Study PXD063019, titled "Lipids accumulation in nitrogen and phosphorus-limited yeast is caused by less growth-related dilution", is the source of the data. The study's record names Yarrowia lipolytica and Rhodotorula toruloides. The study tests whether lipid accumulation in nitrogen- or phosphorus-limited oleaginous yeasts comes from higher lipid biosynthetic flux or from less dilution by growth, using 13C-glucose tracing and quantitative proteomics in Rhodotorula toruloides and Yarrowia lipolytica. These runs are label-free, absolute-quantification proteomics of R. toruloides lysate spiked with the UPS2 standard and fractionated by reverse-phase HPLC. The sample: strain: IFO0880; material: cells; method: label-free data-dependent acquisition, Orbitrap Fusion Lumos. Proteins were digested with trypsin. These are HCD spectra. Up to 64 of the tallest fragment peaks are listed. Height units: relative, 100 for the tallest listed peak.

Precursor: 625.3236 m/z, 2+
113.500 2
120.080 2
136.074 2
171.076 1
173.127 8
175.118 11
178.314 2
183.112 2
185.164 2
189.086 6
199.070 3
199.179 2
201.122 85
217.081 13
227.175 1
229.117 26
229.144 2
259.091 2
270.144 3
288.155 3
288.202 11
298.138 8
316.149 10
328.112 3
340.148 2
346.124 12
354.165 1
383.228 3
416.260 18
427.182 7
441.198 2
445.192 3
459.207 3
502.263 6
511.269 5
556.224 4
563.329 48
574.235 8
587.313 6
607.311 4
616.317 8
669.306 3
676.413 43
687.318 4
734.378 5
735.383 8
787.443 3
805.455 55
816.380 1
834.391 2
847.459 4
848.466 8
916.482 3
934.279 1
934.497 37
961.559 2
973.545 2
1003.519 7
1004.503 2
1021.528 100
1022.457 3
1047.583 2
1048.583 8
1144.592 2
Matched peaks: 1021.528 y(8), 201.122 a(2), 805.455 y(6), 563.329 y(4), 676.413 y(5), 934.497 y(7), 229.117 b(2), 416.260 y(3), 217.081 int. SE, 346.124 int. SEE, 288.202 y(2), 175.118 y(1), 316.149 b(3), 616.317 precursor-H2O++, 574.235 b(5), 298.138 b(3)-H2O, 427.182 b(4)-H2O, 1003.519 y(8)-H2O, 189.086 int. SE-CO, 502.263 y(8)-H2O++, 511.269 y(8)++, 687.318 b(6), 556.224 b(5)-H2O, 916.482 y(7)-H2O, 459.207 int. LSEE, 199.070 int. SE-H2O, 787.443 y(6)-H2O, 288.155 a(3), 669.306 b(6)-H2O, 328.112 int. SEE-H2O, 445.192 b(4), 120.080 imm. F, 834.391 b(7), 1004.503 y(8)-NH3, 259.091 int. EE, 816.380 b(7)-H2O
First choice: DLSEELFQLR (confidence 99%)
Modifications: none; Molecular formula: C55H88N14O19; Backbone bonds with an ion: 8 of 9; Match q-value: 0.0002
Probably co-isolated: SISILFPDSLR [z=2] - 587.313 y(5), 734.378 y(6), 847.459 y(7), 1047.583 y(9)